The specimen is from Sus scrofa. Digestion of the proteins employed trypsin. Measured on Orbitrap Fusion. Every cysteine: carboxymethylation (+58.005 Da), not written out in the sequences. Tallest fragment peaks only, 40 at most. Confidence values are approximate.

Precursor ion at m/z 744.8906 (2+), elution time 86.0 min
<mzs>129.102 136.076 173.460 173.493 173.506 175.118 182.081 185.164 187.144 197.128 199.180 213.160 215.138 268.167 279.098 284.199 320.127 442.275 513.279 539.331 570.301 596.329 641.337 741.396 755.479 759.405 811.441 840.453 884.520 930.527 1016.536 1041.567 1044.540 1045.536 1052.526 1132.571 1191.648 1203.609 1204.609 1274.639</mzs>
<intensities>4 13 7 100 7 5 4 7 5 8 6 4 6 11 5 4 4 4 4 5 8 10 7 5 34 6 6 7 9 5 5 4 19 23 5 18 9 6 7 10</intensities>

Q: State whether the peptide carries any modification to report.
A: No, none to report.

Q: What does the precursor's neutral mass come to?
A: By the relation M = (m/z − 1.00728) × 2, M is 1487.767 Da.

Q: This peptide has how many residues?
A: Length: 14 residues.

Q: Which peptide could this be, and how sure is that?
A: LTAASCEPLASVLR
ID confidence: confident
Other possibilities: -

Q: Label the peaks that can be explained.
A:
y1 175.118
a2 187.144
b2-H2O 197.128
b2 215.138
b3-H2O 268.167
y7 755.479
y8 884.520
y9 1045.536
y10 1132.571
y11 1203.609
y11 iso1 1204.609
y12 1274.639

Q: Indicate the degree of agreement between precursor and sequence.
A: Calculated m/z 744.8900 implies an error of +0.9 ppm.

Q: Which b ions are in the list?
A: b2.